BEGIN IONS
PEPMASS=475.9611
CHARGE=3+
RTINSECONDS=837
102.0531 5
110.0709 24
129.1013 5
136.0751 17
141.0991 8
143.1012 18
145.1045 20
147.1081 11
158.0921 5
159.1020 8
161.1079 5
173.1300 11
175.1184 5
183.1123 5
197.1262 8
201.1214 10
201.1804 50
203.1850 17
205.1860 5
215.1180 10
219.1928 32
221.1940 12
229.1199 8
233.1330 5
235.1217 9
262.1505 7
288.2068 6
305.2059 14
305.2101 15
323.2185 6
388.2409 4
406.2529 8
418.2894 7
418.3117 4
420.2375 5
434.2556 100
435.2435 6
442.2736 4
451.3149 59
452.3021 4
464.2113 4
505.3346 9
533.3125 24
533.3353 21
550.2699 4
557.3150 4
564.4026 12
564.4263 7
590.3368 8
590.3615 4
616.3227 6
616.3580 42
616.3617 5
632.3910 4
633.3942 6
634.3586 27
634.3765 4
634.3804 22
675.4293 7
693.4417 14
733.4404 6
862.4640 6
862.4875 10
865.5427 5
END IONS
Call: [+304.2054]-EVTVELK[+304.2054]
Confidence in the match: high
Mods: an iTRAQ 8-plex tag on the N-terminus and an iTRAQ 8-plex tag on K7; Molecular formula: C50[13C]14H112N14[15N]2O19; Calculated monoisotopic mass: 1424.8700 Da; Error: -6.0 ppm; Explained intensity: 31%; Backbone bonds with an ion: 5 of 6; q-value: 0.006; Order not fixed by the main ion series: V2-T3
Matched peaks:
305.2101 → whole tag
388.2409 → y4-NH3++
406.2529 → a1
434.2556 → b1
451.3149 → y1
505.3346 → a2
564.4026 → y2
616.3617 → b3-H2O
634.3765 → b3
675.4293 → y3-H2O
693.4417 → y3
733.4404 → b4
862.4875 → b5

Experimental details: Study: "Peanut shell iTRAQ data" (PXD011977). Sample from Arachis hypogaea. Sample conditions: run type: fraction series; material: shell; extract: high-pH reversed-phase peptide fraction; itraq channels: mixed treatment conditions. Proteolytic enzyme: trypsin. Acquisition was done on TripleTOF 5600.